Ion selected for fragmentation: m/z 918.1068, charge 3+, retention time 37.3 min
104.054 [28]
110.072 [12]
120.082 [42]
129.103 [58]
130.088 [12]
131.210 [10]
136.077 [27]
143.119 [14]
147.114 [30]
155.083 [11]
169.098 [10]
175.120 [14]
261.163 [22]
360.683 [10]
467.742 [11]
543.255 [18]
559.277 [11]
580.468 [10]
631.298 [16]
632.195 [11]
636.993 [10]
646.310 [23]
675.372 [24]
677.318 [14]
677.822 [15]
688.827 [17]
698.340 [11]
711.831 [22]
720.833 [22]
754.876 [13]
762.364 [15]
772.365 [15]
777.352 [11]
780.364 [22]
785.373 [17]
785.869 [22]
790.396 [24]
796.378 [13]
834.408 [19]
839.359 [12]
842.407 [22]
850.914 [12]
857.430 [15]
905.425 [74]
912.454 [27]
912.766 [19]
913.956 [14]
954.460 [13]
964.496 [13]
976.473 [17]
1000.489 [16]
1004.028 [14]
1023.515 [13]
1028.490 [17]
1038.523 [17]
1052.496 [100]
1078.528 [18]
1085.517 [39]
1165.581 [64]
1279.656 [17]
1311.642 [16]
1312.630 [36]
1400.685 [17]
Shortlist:
#1 MPM(+15.99)VRPNWGPGNSFLFDDSQELAK, 55%
#2 M(+15.99)PMVRPNWGPGNSFLFDDSQELAK, 40%
Neutral mass: 2751.299 Da
Explained peaks, assuming the first:
104.054 [28] imm. M
110.072 [12] none
120.082 [42] imm. F
129.103 [58] y1-H2O+
130.088 [12] y1-NH3+
131.210 [10] none
136.077 [27] none
143.119 [14] none
147.114 [30] y1+
155.083 [11] internal-GP
169.098 [10] none
175.120 [14] none
261.163 [22] internal-FL
360.683 [10] none
467.742 [11] none
543.255 [18] b9++
559.277 [11] none
580.468 [10] none
631.298 [16] b5+
632.195 [11] none
636.993 [10] none
646.310 [23] none
675.372 [24] y6+
677.318 [14] b12++
677.822 [15] b12++ iso1
688.827 [17] none
698.340 [11] none
711.831 [22] b13-H2O++
720.833 [22] b13++
754.876 [13] none
762.364 [15] none
772.365 [15] none
777.352 [11] y14-NH3++
780.364 [22] none
785.373 [17] b14-H2O++
785.869 [22] y14++
790.396 [24] y7+
796.378 [13] none
834.408 [19] y15++
839.359 [12] none
842.407 [22] b7+
850.914 [12] b15++
857.430 [15] none
905.425 [74] y8+
912.454 [27] none
912.766 [19] none
913.956 [14] none
954.460 [13] none
964.496 [13] none
976.473 [17] none
1000.489 [16] a8+
1004.028 [14] none
1023.515 [13] none
1028.490 [17] b8+
1038.523 [17] none
1052.496 [100] y9+
1078.528 [18] none
1085.517 [39] b9+
1165.581 [64] y10+
1279.656 [17] none
1311.642 [16] none
1312.630 [36] y11+
1400.685 [17] none

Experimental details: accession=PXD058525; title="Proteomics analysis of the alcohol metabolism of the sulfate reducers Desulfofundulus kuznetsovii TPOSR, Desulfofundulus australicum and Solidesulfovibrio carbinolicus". Recorded for this sample: material: cells; genotype: wild type; treatment: electron donor: methanol; dose: 20 mM; medium: sulfate basal medium with cobalt and vitamin B12; time: mid-exponential phase. The protease used was trypsin. The peptide ions were fragmented by HCD; the mass spectrometer was Orbitrap Exploris 480.